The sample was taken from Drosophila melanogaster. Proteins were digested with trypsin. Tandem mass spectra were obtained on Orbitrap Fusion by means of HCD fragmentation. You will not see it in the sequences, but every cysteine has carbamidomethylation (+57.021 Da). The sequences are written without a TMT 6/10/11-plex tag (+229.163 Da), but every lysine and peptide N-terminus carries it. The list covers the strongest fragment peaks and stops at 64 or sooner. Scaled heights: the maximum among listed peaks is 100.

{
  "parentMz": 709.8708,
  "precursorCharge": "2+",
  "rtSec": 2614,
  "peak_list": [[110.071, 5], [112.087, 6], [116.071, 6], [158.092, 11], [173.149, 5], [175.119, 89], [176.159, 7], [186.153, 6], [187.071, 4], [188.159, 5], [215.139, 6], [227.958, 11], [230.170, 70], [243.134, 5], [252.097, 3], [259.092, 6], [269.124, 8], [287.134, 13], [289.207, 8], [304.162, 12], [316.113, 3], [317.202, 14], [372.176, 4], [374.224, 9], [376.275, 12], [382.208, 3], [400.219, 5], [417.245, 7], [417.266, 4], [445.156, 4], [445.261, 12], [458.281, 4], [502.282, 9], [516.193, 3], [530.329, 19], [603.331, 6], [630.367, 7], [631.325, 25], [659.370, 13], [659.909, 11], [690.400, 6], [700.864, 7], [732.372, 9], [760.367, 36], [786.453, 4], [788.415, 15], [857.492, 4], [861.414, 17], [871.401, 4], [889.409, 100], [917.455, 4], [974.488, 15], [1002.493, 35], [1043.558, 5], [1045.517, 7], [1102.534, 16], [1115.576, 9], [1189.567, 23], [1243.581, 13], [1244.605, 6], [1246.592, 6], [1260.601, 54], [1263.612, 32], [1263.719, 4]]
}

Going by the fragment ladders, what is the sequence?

The 2+ precursor at m/z 709.8708 corresponds to a neutral mass of 1417.727 Da.

For the y series, read from the C-terminus and start from water plus a proton (19.018):
y1 175.119: +156.101 = R
y2 304.162: +129.043 = E
y3 417.245: +113.083 = L/I
y4 530.329: +113.084 = L/I
y5 659.370: +129.041 = E
y6 788.415: +129.045 = E
y7 917.455: +129.040 = E
y 1045.517: +128.062 = a gap, perhaps Q, or A + G
y 1102.534: +57.017 = G
From: last y ion; to: whole peptide (MH+); difference: 316.20 = S with the terminal +229.16

b ladder (N-terminus first), start = proton (1.007):
b1 317.202: +316.195 = S with the terminal +229.16
b2 374.224: +57.022 = G
b3 445.261: +71.037 = A
b4 502.282: +57.021 = G
b5 631.325: +129.043 = E
b6 760.367: +129.042 = E
b7 889.409: +129.042 = E
b8 1002.493: +113.084 = L/I
b9 1115.576: +113.083 = L/I
MH+ - H2O - last b ion: 285.15 = a gap, perhaps E + R, or V + W

It matches SGAGEEEIIER, which is 1417.725 Da by calculation. Note that the steps do not separate L from I.

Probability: 99%
Ion assignments: 112.087: imm R-NH3; 158.092: y1-NH3; 175.119: y1; 187.071: internal GE; 215.139: internal EI-CO; 230.170: whole tag; 243.134: internal EI; 259.092: internal EE; 287.134: y2-NH3; 289.207: a1; 304.162: y2; 316.113: internal GEE; 317.202: b1; 372.176: internal EEI; 374.224: b2; 400.219: y3-NH3; 417.245: y3; 417.266: a3; 445.156: internal GEEE; 445.261: b3; 502.282: b4; 530.329: y4; 603.331: a5; 631.325: b5; 659.370: y5; 700.864: precursor-H2O^2; 732.372: a6; 760.367: b6; 788.415: y6; 861.414: a7; 871.401: b7-H2O; 889.409: b7; 917.455: y7; 1002.493: b8; 1045.517: y9; 1102.534: y10; 1115.576: b9